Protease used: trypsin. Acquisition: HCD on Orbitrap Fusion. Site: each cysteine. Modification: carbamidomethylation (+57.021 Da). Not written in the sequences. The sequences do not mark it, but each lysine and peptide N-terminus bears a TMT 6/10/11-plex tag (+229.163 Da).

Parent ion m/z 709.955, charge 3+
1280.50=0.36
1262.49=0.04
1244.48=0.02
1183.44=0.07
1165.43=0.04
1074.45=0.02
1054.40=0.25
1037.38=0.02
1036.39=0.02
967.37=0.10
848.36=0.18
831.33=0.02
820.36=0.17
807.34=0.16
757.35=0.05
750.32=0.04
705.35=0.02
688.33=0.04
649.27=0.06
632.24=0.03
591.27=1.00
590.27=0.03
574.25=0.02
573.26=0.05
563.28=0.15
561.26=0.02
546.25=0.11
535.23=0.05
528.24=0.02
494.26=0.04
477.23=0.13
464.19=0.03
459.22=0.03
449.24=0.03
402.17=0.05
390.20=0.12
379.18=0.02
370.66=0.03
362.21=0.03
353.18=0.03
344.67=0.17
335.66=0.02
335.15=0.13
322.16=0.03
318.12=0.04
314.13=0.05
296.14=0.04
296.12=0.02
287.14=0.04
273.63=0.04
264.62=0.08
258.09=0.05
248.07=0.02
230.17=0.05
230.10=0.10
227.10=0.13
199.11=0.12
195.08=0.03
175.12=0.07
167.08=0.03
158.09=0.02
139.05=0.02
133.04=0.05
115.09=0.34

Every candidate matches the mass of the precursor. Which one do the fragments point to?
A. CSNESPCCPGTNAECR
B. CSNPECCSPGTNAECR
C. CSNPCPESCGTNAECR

Answer C: CSNPCPESCGTNAECR.

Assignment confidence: near certain
Peak identities: 133.04: imm(C(cam)), 158.09: y1-NH3, 175.12: y1, 199.11: int(PE-CO), 227.10: int(PE), 230.10: int(PC-CO), 230.17: cleaved tag, 248.07: int(SC), 258.09: int(PC), 287.14: int(TNA), 296.12: int(PES-H2O), 314.13: int(PES), 318.12: y2-NH3, 335.15: y2, 362.21: a1, 390.20: b1, 449.24: a2, 459.22: b2-H2O, 464.19: y3, 477.23: b2, 535.23: y4, 563.28: a3, 573.26: b3-H2O, 574.25: b3-NH3, 591.27: b3, 632.24: y5-NH3, 649.27: y5, 688.33: b4, 750.32: y6, 807.34: y7, 820.36: a5, 831.33: b5-NH3, 848.36: b5, 967.37: y8, 1036.39: y9-H2O, 1037.38: y9-NH3, 1054.40: y9, 1074.45: b7, 1165.43: y10-H2O, 1183.44: y10, 1262.49: y11-H2O, 1280.50: y11